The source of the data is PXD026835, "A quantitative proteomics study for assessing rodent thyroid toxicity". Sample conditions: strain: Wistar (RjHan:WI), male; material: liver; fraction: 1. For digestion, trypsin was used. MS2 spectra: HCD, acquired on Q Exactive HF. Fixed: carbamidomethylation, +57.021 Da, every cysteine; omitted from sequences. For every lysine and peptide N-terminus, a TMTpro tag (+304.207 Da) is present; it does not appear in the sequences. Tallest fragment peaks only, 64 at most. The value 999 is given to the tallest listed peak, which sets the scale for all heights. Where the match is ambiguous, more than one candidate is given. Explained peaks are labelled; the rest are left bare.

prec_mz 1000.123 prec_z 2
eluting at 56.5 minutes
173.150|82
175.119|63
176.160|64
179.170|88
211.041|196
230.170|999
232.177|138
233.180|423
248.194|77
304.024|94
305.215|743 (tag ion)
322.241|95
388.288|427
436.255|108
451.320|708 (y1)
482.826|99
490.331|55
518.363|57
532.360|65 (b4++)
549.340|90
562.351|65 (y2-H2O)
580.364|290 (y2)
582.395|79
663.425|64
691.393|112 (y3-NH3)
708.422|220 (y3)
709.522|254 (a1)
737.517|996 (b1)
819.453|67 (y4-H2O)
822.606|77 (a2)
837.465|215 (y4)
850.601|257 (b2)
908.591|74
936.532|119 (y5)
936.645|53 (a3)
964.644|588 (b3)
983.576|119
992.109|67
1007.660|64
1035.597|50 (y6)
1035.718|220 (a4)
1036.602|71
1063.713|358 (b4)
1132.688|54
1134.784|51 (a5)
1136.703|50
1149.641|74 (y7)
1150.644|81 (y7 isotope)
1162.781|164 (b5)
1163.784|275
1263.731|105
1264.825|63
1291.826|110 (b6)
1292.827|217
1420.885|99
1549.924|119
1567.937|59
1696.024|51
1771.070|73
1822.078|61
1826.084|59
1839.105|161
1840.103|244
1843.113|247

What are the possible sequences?
KLNVVEQEK
Estimated probability: 0.99

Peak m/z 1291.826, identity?
m/z 1291.826 is assigned as b6, that is, the first 6 residues (KLNVVE), charge 1+.

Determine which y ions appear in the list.
y1, y2, y3, y4, y5, y6 and y7.

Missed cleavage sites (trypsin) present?
1 skipped, after K1.